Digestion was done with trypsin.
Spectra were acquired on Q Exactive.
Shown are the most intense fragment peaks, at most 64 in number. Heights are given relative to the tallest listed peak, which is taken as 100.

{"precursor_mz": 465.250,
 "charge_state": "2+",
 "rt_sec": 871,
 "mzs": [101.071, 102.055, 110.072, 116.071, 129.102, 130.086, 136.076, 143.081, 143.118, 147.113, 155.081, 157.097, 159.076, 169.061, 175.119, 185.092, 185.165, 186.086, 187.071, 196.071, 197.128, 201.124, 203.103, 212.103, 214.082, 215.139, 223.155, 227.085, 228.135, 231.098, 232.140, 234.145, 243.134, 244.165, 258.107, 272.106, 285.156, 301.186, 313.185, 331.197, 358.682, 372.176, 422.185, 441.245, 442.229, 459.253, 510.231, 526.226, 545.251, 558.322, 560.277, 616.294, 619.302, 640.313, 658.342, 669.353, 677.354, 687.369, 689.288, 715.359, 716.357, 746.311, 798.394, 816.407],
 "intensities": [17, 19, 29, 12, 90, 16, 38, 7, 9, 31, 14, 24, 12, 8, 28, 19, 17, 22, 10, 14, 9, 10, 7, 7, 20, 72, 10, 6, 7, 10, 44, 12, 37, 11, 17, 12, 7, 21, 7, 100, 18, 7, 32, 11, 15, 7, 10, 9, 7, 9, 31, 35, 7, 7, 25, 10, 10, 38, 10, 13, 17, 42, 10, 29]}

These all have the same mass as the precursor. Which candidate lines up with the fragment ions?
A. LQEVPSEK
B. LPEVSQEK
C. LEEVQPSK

The answer is LEEVQPSK, option C. The b and y ions that match come to 2 for A, 2 for B and 9 for C.

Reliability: 99%
What each peak is: y1 +K (147.113) | y2 +S (234.145) | y3 +P (331.197) | y4 +Q (459.253) | y5 +V (558.322) | y6 +E (687.369) | y7 +E (816.407) | b2 +LE (243.134) | b3 +E (372.176) | y1-H2O (129.102) | y1-NH3 (130.086) | y3-H2O (313.185) | y4-H2O (441.245) | y4-NH3 (442.229) | y6-H2O (669.353) | y7-H2O (798.394) | a2 (215.139) | imm. Q (101.071) | imm. E (102.055)